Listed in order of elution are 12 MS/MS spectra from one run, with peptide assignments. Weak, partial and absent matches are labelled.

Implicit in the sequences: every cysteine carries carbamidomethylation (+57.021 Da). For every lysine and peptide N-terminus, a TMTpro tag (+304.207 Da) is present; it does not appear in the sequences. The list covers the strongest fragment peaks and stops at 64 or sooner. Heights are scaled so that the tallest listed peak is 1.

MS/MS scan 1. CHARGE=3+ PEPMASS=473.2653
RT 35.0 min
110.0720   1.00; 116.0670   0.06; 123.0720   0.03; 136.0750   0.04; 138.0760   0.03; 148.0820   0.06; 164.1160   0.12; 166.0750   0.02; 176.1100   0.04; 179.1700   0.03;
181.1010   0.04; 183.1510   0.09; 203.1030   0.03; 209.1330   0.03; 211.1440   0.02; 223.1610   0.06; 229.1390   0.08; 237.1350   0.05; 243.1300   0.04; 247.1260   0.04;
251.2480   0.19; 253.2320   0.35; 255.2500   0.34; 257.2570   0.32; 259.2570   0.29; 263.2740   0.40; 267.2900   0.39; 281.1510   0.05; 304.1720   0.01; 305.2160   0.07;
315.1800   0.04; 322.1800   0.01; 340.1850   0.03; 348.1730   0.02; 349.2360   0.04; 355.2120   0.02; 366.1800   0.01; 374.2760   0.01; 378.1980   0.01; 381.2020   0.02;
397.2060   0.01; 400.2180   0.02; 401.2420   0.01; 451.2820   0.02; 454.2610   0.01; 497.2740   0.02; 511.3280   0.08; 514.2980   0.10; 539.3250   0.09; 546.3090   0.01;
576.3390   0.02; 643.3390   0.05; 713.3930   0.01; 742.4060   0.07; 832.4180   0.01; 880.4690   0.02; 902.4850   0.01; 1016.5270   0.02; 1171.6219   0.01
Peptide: PHHVEPLER, probability 70%
Labelled peaks: 110.0720 is imm. H, 514.2980 is y4, 539.3250 is b2, 511.3280 is a2, 742.4060 is y6, 305.2160 is intact tag, 643.3390 is y5, 340.1850 is internal EPL, 497.2740 is y4-NH3, 1016.5270 is y8, 400.2180 is y3-NH3, 374.2760 is a1

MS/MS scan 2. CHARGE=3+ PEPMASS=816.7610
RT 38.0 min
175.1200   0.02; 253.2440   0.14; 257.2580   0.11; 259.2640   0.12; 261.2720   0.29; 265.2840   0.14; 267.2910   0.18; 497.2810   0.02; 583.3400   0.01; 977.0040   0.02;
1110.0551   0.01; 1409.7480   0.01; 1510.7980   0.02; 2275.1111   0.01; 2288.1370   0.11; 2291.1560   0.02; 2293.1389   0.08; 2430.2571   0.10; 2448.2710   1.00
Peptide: KENQGDETQGQQPPQR, probability 90%
Mods: only the fixed ones
Calculated monoisotopic mass: 2447.2650 Da
Matched intensity: 44%
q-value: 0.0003
Cleavage: one end was not made by the enzyme
Order not shown by the fragments: K1-G5, D6-E7, Q9-Q12, P13-Q15
Labelled peaks: 2448.2710 is parent, 175.1200 is y1, 1510.7980 is b8, 497.2810 is y4, 583.3400 is b5(2+), 1409.7480 is b7

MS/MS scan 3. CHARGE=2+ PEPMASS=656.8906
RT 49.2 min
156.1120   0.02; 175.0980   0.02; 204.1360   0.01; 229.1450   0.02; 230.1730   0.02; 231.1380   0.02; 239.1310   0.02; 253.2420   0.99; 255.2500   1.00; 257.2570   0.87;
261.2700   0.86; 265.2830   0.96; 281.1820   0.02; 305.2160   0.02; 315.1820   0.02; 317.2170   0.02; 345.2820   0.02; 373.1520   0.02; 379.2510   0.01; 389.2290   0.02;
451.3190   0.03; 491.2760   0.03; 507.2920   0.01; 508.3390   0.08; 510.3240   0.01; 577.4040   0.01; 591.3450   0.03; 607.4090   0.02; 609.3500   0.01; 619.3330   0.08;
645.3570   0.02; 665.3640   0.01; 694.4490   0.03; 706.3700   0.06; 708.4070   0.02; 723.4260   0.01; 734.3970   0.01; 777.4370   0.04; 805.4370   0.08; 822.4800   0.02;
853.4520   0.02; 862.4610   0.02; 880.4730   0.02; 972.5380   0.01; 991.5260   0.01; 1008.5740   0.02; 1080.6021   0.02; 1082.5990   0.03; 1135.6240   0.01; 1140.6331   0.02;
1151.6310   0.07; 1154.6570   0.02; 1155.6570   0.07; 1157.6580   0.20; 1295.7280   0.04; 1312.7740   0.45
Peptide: GEQSVGK, probability 70%
Labelled peaks: 1312.7740 is parent, 619.3330 is b3, 805.4370 is b5, 508.3390 is y2, 706.3700 is b4, 777.4370 is a5, 491.2760 is b2, 694.4490 is y4, 591.3450 is a3, 451.3190 is y1, 607.4090 is y3, 862.4610 is b6, 305.2160 is intact tag

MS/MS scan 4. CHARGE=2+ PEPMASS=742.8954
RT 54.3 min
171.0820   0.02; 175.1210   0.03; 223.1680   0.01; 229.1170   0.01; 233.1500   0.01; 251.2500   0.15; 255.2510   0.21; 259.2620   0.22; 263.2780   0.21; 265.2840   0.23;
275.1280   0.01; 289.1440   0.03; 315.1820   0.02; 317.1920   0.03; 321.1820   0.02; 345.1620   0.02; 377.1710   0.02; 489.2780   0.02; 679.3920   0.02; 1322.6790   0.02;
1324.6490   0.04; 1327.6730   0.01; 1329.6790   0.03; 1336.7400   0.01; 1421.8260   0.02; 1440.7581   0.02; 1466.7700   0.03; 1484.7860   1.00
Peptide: STSVTSENLSR, probability 75%
Labelled peaks: 1484.7860 is parent, 175.1210 is y1, 489.2780 is y4, 679.3920 is b4

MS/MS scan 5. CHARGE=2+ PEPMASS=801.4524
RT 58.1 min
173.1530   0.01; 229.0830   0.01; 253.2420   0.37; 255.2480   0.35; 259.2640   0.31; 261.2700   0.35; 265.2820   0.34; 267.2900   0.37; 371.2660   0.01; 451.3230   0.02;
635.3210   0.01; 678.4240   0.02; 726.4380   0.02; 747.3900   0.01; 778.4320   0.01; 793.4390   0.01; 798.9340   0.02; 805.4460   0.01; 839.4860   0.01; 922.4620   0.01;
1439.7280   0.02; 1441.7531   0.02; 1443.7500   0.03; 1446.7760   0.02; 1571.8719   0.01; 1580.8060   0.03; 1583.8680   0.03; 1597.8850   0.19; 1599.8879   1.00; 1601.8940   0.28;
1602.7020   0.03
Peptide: DTNIQTSSK, probability 45%
Labelled peaks: 1601.8940 is parent, 451.3230 is y1, 726.4380 is y4, 635.3210 is b3

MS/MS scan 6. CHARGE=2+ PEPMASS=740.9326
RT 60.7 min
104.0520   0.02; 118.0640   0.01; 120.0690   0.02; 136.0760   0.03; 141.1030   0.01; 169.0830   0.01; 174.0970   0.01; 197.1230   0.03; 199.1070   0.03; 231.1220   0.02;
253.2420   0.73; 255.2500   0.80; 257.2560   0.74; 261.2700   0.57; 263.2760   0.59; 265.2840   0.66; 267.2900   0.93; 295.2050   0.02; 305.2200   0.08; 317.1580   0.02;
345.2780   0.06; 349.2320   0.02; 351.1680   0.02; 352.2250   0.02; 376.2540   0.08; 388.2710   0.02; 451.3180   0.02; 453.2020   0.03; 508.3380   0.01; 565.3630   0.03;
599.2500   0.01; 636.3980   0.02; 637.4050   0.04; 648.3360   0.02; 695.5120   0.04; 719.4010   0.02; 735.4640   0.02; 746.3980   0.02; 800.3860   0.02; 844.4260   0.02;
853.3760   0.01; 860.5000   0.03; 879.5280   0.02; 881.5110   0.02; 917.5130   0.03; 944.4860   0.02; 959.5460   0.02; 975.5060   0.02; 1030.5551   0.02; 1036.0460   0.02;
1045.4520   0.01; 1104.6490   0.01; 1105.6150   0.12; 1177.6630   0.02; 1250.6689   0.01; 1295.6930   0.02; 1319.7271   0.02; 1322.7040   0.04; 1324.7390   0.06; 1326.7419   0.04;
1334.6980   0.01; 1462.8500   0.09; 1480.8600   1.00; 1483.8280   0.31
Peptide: APEGSVANK, probability 80%
Labelled peaks: 1480.8600 is parent, 1105.6150 is y8, 376.2540 is b1, 565.3630 is y2, 1030.5551 is b8, 746.3980 is b5, 636.3980 is y3, 879.5280 is y6, 451.3180 is y1, 735.4640 is y4

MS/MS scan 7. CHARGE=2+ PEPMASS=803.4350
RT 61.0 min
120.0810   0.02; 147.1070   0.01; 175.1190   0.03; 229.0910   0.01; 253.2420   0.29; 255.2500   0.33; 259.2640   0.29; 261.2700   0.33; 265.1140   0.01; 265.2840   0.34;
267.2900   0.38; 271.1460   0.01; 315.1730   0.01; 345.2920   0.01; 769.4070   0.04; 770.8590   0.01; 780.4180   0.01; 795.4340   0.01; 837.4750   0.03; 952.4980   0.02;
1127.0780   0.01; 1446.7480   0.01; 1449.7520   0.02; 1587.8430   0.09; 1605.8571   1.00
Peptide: SYVDNNTGK, probability 60%
Labelled peaks: 769.4070 is b4, 837.4750 is y5, 952.4980 is y6

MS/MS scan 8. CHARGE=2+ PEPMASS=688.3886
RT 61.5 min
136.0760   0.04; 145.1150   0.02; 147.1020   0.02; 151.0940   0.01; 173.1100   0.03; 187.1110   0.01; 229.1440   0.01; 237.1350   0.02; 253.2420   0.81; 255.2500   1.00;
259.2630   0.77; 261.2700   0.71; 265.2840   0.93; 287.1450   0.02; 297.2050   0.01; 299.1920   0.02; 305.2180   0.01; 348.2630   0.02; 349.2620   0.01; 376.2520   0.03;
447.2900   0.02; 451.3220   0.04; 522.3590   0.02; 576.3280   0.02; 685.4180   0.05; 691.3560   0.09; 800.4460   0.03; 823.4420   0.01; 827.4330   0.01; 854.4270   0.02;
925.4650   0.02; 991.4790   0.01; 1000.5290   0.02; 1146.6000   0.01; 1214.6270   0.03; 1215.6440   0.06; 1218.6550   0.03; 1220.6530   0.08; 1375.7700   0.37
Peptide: AAEDYAK, probability 85%
Mods: only the fixed ones
Calculated monoisotopic mass: 1374.7640 Da
Matched intensity: 14%
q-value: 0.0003
Cleavage: one end was not made by the enzyme
Order not shown by the fragments: none
Labelled peaks: 1375.7700 is parent, 691.3560 is b4, 685.4180 is y3, 451.3220 is y1, 136.0760 is imm. Y, 376.2520 is b1, 800.4460 is y4, 854.4270 is b5, 576.3280 is b3, 925.4650 is b6, 348.2630 is a1, 447.2900 is b2, 1000.5290 is y6, 522.3590 is y2

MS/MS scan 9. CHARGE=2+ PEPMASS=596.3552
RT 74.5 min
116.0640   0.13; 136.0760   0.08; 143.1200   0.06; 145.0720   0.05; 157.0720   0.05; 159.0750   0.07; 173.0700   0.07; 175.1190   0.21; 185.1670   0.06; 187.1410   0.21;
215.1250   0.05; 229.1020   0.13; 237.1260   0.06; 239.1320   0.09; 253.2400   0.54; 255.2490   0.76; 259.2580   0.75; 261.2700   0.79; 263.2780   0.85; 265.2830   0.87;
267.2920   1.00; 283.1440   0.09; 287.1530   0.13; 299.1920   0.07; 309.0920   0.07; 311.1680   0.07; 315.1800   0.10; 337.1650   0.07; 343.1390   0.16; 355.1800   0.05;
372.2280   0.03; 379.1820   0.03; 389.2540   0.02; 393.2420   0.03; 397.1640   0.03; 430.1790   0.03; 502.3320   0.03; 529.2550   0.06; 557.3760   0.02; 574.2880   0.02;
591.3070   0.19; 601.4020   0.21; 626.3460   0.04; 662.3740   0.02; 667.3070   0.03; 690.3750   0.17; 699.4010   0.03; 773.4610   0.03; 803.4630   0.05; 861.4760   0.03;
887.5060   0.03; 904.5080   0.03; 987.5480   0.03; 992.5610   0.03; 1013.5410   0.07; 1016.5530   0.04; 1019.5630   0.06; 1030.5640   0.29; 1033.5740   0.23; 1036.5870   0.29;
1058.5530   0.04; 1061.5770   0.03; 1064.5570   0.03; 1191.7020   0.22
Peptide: NGDVITIR, probability 85%
Mods: only the fixed ones
Calculated monoisotopic mass: 1190.6944 Da
Matched intensity: 12%
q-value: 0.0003
Cleavage: one end was not made by the enzyme
Order not shown by the fragments: G2-D3
Labelled peaks: 1191.7020 is parent, 175.1190 is y1, 601.4020 is y5, 591.3070 is b3, 690.3750 is b4, 803.4630 is b5, 372.2280 is y3-NH3, 699.4010 is y6-NH3, 773.4610 is y7, 904.5080 is b6, 502.3320 is y4, 574.2880 is b3-NH3, 389.2540 is y3

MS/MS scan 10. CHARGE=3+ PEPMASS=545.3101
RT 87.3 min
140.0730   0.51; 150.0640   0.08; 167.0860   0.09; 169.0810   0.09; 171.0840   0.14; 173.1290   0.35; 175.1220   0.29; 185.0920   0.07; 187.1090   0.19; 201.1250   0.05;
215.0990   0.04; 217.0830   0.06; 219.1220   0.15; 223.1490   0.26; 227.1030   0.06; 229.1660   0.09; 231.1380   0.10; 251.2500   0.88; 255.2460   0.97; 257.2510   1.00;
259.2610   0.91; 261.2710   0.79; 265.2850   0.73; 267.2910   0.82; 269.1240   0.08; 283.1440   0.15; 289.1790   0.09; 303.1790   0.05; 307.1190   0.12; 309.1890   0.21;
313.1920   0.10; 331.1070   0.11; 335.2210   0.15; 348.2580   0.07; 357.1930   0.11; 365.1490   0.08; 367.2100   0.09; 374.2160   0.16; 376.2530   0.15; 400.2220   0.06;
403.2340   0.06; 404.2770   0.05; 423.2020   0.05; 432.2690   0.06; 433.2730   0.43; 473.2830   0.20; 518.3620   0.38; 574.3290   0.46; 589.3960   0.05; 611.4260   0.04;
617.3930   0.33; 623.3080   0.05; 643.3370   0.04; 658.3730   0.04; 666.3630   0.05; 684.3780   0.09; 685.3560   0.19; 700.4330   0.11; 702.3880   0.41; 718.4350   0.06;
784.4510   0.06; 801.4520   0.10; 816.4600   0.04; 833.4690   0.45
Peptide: AGLATDVQTVAQR, probability 99%
Mods: only the fixed ones
Calculated monoisotopic mass: 1632.9120 Da
Matched intensity: 29%
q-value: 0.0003
Cleavage: one end was not made by the enzyme
Order not shown by the fragments: L3-A4
Labelled peaks: 574.3290 is y5, 833.4690 is b6, 433.2730 is b2, 702.3880 is y6, 518.3620 is a3, 617.3930 is b4, 175.1220 is y1, 473.2830 is y4, 685.3560 is y6-NH3, 374.2160 is y3, 376.2530 is b1, 700.4330 is b5-H2O, 357.1930 is y3-NH3, 801.4520 is y7, 684.3780 is y6-H2O, 348.2580 is a1, 718.4350 is b5, 400.2220 is internal QTVA, 589.3960 is a4, 303.1790 is y2

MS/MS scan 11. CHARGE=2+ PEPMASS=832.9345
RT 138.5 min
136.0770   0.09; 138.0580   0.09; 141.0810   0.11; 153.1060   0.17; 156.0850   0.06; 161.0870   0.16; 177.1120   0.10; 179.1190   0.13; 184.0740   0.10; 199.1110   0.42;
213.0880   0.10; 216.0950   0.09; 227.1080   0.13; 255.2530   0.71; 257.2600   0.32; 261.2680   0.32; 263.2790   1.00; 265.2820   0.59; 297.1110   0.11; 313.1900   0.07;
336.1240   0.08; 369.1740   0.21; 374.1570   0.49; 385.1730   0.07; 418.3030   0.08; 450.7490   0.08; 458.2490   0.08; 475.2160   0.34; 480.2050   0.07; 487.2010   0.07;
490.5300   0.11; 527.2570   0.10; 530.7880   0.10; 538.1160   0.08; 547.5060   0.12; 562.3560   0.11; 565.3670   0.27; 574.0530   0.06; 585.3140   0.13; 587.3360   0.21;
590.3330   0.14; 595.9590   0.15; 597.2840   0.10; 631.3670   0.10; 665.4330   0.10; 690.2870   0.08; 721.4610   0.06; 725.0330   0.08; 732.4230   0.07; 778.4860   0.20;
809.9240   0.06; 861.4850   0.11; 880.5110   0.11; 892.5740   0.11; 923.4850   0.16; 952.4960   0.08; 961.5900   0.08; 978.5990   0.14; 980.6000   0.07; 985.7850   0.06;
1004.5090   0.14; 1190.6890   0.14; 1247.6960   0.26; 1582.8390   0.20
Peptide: IFVGGLSPDTPEE, probability 75%
Labelled peaks: 374.1570 is y3, 565.3670 is b2, 778.4860 is b5, 978.5990 is b7, 1190.6890 is b9, 418.3030 is b1, 721.4610 is b4

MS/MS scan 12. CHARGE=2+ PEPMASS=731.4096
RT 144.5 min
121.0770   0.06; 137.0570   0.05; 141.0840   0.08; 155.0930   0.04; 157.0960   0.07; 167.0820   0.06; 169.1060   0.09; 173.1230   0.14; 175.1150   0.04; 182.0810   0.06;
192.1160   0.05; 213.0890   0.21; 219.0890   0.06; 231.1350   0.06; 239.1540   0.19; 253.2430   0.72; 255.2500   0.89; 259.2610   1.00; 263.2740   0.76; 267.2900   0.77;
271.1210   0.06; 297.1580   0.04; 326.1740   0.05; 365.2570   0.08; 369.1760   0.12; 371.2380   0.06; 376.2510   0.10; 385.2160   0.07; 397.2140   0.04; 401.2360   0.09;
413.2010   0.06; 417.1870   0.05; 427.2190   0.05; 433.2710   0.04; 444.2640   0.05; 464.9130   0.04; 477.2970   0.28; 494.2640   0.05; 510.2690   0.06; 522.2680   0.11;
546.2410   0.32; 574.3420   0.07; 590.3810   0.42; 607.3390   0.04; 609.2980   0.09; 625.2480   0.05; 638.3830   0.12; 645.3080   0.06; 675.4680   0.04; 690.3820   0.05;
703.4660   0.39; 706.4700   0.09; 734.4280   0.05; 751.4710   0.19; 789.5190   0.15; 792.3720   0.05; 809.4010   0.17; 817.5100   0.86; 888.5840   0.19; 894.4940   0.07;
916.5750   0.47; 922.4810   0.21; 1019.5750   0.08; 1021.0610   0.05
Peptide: ATLLNVPDLSD, probability 99%
Mods: only the fixed ones
Calculated monoisotopic mass: 1460.8047 Da
Matched intensity: 30%
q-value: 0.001
Cleavage: one end was not made by the enzyme
Order not shown by the fragments: P7-D11
Labelled peaks: 817.5100 is b5, 916.5750 is b6, 590.3810 is b3, 703.4660 is b4, 546.2410 is y5, 477.2970 is b2, 888.5840 is a6, 789.5190 is a5, 376.2510 is b1, 413.2010 is internal PDLS, 645.3080 is y6, 675.4680 is a4

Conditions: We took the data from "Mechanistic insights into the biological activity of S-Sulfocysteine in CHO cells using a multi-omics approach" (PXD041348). Source organism: Cricetulus griseus. Experimental condition: run type: fraction series; strain: CHO-K1 GS; material: cells; extract: tryptic peptides, high pH reversed-phase fraction; fraction: fraction 2. Digestion protease: trypsin. The mass spectrometer used for acquisition was timsTOF Pro.